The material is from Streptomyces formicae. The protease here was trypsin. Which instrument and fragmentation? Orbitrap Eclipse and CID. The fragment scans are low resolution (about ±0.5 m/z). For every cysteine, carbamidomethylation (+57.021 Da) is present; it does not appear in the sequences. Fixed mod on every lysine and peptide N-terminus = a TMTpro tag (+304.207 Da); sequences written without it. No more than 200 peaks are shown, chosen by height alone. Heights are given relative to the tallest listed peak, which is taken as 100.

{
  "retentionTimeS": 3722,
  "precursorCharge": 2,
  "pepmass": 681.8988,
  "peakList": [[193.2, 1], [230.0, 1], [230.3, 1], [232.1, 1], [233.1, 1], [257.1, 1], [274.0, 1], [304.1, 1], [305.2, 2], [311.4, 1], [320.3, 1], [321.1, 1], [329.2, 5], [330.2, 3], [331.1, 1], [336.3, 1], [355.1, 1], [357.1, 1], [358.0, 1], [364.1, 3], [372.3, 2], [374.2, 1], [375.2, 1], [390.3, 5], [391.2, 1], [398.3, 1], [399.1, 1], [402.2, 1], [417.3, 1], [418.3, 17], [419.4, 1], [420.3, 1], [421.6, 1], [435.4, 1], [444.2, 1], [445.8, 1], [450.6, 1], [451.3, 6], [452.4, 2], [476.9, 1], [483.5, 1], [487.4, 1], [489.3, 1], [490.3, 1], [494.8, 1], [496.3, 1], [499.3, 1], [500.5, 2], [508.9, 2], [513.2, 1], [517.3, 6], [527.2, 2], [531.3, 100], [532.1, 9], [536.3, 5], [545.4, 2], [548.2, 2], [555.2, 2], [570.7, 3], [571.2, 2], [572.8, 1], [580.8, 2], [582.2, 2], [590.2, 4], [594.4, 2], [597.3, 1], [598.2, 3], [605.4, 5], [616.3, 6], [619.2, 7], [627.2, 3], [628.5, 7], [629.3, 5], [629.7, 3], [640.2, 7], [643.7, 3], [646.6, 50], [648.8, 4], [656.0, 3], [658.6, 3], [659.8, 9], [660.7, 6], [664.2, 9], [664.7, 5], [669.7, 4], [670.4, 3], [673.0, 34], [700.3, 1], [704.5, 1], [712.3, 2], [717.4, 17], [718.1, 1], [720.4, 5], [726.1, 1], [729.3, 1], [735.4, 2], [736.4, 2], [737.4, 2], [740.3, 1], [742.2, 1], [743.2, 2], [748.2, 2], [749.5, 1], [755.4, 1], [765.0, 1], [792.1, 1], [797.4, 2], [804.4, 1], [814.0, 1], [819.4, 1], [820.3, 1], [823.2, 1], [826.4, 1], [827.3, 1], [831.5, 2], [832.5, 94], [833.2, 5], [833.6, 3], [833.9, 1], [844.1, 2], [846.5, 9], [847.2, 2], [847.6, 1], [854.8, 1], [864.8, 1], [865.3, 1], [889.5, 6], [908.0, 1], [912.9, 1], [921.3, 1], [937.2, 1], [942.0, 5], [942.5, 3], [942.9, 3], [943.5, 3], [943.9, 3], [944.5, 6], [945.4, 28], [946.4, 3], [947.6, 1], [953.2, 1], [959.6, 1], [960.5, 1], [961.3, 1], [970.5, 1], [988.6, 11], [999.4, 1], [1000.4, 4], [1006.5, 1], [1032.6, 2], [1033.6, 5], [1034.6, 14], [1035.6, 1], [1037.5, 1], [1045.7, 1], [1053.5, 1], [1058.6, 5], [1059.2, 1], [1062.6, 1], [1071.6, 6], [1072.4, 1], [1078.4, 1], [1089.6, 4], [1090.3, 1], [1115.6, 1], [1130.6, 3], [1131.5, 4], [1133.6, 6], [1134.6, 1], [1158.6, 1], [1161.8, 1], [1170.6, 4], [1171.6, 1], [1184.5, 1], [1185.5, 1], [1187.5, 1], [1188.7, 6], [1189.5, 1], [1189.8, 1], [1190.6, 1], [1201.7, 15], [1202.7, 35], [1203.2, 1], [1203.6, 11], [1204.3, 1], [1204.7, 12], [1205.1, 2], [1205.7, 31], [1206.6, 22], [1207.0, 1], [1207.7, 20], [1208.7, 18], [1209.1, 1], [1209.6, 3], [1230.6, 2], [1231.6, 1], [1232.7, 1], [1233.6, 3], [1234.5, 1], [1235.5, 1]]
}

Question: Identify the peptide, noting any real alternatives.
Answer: LVEADGVTVR (0.99)

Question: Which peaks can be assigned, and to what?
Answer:
* 531.3 = y5
* 832.5 = b5
* 646.6 = b3
* 673.0 = p-H2O^2+
* 945.4 = y9
* 717.4 = y7 or b4
* 418.3 = b1
* 988.6 = b7
* 846.5 = y8
* 532.1 = y5 isotope
* 1188.7 = b9
* 517.3 = b2
* 889.5 = b6
* 1071.6 = b8-H2O
* 390.3 = a1
* 1089.6 = b8
* 946.4 = y9 isotope
* 419.4 = b1 isotope

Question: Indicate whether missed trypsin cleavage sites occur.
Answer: The peptide contains none.

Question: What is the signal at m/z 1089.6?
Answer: At m/z 1089.6: b8, corresponding to the first 8 residues (LVEADGVT), charge 1+.

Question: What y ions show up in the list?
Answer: y5, y8 and y9.